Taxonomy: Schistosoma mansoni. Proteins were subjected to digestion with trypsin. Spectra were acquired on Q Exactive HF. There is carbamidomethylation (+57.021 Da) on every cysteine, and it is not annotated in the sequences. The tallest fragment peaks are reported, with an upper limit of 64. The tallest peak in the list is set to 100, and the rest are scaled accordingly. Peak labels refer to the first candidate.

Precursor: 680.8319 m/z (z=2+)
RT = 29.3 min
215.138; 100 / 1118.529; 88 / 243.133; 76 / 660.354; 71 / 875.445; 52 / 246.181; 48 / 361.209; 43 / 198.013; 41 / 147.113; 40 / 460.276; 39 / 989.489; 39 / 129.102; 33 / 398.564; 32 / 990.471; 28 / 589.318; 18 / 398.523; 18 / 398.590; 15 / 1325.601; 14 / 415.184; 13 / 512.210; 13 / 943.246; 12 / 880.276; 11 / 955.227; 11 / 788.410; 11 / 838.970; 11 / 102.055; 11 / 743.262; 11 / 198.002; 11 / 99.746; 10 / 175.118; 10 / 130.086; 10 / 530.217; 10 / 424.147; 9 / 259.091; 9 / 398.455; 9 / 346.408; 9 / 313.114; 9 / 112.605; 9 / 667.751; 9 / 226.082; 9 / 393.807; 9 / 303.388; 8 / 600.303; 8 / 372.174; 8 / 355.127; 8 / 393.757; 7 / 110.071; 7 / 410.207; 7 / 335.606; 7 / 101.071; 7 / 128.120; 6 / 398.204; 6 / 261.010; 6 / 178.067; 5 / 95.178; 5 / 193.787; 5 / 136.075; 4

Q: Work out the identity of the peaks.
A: 147.11 y1 | 246.18 y2 | 361.21 y3 | 460.28 y4 | 589.32 y5 | 660.35 y6 | 788.41 y7 | 875.45 y8 | 989.49 y9 | 1118.53 y10 | 243.13 b2 | 372.17 b3 | 129.10 y1-18 | 130.09 y1-17 | 215.14 a2 | 259.09 int. EE | 415.18 int. AEVD | 101.07 imm Q | 102.06 imm E

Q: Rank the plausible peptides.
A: {"LEENSQAEVDVK": 0.99}

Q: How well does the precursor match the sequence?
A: Taking 680.8332 as the calculated m/z, the error equals -1.9 ppm.